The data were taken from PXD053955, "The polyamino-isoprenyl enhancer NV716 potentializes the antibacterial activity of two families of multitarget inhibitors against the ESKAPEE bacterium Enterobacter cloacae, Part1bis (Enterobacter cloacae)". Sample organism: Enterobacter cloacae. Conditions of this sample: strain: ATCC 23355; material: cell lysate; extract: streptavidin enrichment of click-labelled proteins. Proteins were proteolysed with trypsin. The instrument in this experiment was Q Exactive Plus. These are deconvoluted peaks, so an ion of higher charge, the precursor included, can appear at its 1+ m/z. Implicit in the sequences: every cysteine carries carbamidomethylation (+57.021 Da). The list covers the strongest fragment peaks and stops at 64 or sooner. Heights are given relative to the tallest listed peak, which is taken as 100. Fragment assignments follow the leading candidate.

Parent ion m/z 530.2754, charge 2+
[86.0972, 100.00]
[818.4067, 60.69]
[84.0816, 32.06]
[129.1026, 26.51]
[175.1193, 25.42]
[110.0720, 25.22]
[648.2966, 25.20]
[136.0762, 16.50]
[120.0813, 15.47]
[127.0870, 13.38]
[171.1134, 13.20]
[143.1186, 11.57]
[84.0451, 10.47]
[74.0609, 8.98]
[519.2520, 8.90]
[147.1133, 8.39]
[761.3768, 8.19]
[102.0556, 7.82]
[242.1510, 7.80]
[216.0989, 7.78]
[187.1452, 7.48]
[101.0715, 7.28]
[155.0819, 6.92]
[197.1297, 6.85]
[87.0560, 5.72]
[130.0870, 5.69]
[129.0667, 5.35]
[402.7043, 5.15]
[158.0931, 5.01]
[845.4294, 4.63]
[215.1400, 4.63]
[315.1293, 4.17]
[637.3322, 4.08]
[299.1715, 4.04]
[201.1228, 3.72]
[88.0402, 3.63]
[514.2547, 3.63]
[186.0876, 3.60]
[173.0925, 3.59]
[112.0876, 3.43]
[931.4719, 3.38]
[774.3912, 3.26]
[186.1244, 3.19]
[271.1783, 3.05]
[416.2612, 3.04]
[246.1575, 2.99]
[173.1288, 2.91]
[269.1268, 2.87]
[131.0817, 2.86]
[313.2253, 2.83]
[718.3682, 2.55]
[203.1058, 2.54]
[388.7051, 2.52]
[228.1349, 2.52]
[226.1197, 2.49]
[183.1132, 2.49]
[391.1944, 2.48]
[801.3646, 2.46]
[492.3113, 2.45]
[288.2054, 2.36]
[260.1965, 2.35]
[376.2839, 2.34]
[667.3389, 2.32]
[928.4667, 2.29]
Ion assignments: 175.1193 (y1) | 391.1944 (y3) | 519.2520 (y4) | 648.2966 (y5) | 761.3768 (y6) | 818.4067 (y7) | 931.4719 (y8) | 129.0667 (b2) | 242.1510 (b3) | 299.1715 (b4) | 158.0931 (y1-NH3) | 801.3646 (y7-NH3) | 101.0715 (a2) | 271.1783 (a4) | 143.1186 (internal-GL-CO) | 171.1134 (internal-GL) | 228.1349 (internal-GLG) | 74.0609 (immonium T) | 84.0451 (immonium E-H2O) | 86.0972 (immonium L/I) | 88.0402 (immonium D) | 102.0556 (immonium E) | 112.0876 (immonium R-NH3)
Match: AGLGLEQTDR - almost certain
Elemental formula: C43H74N14O17
Precursor mass error: +0.6 ppm
From protein: Ferritin (HWQ14_13690, A0A7H8UFG5)